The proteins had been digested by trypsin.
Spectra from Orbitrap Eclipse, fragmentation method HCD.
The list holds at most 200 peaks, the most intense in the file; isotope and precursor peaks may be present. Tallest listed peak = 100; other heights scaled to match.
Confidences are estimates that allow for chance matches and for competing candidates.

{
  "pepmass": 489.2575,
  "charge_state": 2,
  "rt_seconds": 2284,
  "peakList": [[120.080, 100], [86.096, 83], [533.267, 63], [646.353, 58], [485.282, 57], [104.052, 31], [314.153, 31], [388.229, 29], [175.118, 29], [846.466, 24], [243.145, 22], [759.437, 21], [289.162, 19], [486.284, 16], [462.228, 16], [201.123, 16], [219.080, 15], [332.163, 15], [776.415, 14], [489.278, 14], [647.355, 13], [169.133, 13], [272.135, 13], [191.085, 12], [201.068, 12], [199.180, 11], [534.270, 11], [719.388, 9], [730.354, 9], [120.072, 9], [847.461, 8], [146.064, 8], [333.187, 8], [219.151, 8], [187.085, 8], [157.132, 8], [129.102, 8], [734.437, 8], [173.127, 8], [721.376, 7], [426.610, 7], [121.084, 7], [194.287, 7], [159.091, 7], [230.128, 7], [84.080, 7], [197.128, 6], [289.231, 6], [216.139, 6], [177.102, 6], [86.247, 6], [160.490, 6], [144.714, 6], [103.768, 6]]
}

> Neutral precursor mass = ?
976.500 Da, which is the difference m/z − 1.00728 multiplied by 2.

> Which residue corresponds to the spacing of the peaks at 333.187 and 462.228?
Here the gap is 129.041, a match for glutamate (E) with its residue mass of 129.043.

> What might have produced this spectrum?
MSLLAEASR
Confidence: very high
Could also be: none in contention

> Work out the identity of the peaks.
imm L/I: 86.096
y5+: 533.267
y6+: 646.353
imm M: 104.052
b3-H2O+: 314.153
y1+: 175.118
y8+: 846.466
y7+: 759.437
y4+: 462.228
int SL: 201.123
b2+: 219.080
b3+: 332.163
y6+ M+1: 647.355
a2+: 191.085
b2-H2O+: 201.068
y5+ M+1: 534.270
y3+: 333.187
int SL-CO: 173.127

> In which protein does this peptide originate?
Large ribosomal subunit protein uL4y (RPL4D, P49691), residues 345 to 353 (not unique: other genes encoding it, 3).